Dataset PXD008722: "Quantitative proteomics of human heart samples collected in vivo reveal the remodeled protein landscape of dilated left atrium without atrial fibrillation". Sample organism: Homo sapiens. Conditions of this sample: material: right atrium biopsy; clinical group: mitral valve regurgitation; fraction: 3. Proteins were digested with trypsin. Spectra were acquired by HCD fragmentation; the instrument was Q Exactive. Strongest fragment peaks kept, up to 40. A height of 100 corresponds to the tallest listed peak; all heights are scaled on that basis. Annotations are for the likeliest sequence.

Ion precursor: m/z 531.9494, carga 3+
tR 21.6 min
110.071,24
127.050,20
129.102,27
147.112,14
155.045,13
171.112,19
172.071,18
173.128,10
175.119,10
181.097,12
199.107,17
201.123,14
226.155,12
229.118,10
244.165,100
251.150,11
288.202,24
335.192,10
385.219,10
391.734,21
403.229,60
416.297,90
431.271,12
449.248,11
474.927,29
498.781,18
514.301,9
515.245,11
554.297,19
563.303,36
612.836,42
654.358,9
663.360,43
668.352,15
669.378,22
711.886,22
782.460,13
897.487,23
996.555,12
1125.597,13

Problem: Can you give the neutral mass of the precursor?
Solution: 1592.826 Da, i.e. (m/z − 1.00728) × 3.

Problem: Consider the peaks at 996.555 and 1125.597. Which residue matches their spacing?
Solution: The gap equals 129.042 and corresponds to glutamate (E), which has a residue mass of 129.043.

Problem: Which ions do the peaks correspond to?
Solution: 175.119 = y1 +R, 431.271 = y4 +AKG, 669.378 = y6 +HT, 335.192 = y6(2+), 782.460 = y7 +L, 391.734 = y7(2+), 897.487 = y8 +D, 449.248 = y8(2+), 996.555 = y9 +V, 498.781 = y9(2+), 1125.597 = y10 +E, 563.303 = y10(2+), 612.836 = y11(2+) +V, 663.360 = y12(2+) +T, 711.886 = y13(2+) +P, 474.927 = y13(3+), 172.071 = b2 +GN, 554.297 = y10-H2O(2+), 654.358 = y12-H2O(2+), 155.045 = b2-NH3, 171.112 = internal-PT-CO, 173.128 = internal-TV-CO, 181.097 = internal-PT-H2O, 199.107 = internal-PT, 201.123 = internal-TV, 229.118 = internal-VE, 251.150 = internal-LH, 110.071 = imm H

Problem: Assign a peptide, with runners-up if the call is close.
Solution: GNPTVEVDLHTAKGR (secure)